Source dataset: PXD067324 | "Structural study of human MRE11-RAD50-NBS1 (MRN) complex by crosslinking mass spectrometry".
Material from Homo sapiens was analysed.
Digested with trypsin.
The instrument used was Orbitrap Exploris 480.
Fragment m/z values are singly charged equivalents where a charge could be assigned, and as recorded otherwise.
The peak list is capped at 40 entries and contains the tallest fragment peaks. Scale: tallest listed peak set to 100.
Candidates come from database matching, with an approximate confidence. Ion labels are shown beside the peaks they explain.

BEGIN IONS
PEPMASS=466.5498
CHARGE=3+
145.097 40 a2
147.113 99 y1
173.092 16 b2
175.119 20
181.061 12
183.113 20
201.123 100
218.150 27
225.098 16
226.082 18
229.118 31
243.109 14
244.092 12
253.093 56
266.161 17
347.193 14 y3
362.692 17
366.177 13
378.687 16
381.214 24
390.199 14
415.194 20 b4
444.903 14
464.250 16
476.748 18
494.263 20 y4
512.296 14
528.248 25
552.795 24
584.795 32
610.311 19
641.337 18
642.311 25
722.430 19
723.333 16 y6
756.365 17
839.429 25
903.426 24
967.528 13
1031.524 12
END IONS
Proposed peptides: {"TANQLM[+15.9949]NDFAEK": "firm, 99%"}
Molecular formula: C58H92N16O22S | Share of listed intensity explained: 23% | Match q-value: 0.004 | Protein match: DNA repair protein RAD50 (RAD50, Q92878) | Precursor neutral mass: 1396.628 Da